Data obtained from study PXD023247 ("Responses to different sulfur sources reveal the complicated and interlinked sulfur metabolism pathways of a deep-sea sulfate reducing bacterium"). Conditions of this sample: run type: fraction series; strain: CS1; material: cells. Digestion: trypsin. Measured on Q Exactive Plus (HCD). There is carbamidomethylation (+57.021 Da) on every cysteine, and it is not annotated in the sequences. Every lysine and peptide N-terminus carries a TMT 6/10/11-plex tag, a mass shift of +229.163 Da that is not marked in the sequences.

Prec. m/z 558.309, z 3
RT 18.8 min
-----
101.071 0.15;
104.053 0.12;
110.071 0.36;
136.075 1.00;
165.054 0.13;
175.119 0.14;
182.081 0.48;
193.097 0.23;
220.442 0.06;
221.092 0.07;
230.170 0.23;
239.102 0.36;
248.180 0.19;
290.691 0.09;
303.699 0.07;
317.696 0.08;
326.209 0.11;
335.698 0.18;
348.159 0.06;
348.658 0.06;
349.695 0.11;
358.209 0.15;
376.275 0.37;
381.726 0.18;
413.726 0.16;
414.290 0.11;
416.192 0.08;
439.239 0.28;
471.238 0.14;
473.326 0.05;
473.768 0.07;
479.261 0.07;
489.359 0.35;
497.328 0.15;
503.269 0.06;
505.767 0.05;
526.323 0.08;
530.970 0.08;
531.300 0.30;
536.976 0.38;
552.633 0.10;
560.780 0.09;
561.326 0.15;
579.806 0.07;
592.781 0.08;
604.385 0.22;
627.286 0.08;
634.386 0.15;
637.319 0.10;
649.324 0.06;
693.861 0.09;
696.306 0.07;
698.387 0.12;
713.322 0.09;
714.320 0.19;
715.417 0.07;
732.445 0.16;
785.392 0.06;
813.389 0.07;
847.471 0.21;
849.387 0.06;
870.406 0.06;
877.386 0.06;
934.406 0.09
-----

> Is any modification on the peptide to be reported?
Yes. What should be reported: oxidation on M3.

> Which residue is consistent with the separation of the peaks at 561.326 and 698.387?
Gap of 137.061 observed, consistent with residue mass 137.059 for histidine (H).

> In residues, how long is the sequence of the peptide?
10 amino acid residues.

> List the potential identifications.
LAM[+15.9949]HQDQDLK
Confidence in the match: 0.99

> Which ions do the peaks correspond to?
536.976 is precursor-CH4SO³⁺, 376.275 is y1, 110.071 is immonium H, 489.359 is y2, 230.170 is whole tag, 604.385 is y3, 847.471 is y5, 732.445 is y4, 413.726 is b5²⁺, 634.386 is b4-CH4SO, 497.328 is b3-CH4SO, 358.209 is y4-NH3²⁺, 561.326 is b3, 101.071 is immonium Q, 471.238 is b6²⁺, 104.053 is immonium M, 698.387 is b4, 349.695 is b4²⁺, 414.290 is b2, 552.633 is precursor-NH3³⁺, 592.781 is b8²⁺, 479.261 is y6-H2O²⁺, 715.417 is y4-NH3, 649.324 is b9²⁺

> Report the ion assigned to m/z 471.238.
m/z 471.238 is assigned as b6²⁺, that is, the first 6 residues (LAMHQD), charge 2+.

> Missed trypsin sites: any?
None.

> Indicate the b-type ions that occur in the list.
b2, b3, b4, b5, b6, b8 and b9.

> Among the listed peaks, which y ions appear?
y1, y2, y3, y4 and y5.